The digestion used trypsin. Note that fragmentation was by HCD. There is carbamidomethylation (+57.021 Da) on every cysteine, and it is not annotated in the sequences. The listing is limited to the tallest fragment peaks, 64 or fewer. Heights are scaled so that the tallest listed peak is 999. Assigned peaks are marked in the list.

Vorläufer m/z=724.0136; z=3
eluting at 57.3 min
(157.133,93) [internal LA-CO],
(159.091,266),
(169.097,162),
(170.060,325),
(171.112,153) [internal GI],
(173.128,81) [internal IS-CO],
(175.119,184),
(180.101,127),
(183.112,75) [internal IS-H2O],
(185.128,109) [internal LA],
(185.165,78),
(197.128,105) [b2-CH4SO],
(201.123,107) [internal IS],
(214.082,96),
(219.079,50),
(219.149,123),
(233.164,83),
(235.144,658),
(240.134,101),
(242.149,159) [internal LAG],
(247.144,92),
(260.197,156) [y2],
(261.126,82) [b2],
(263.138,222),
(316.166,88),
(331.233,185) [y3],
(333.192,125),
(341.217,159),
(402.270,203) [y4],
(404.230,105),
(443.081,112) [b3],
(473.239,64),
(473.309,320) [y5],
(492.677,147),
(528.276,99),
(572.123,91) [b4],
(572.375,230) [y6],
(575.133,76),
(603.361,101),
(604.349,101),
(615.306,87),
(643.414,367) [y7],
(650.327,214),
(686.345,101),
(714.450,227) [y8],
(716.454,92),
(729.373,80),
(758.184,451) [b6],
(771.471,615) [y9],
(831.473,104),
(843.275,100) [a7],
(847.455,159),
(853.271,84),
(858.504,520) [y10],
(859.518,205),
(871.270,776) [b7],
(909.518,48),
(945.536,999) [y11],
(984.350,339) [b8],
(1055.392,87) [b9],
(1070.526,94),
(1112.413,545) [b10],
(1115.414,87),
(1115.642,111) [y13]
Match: LM(ox)EEEGILAGISSGAAVAAALK + an iron(III) ion in place of three protons (+52.911 Da) (site open) (good)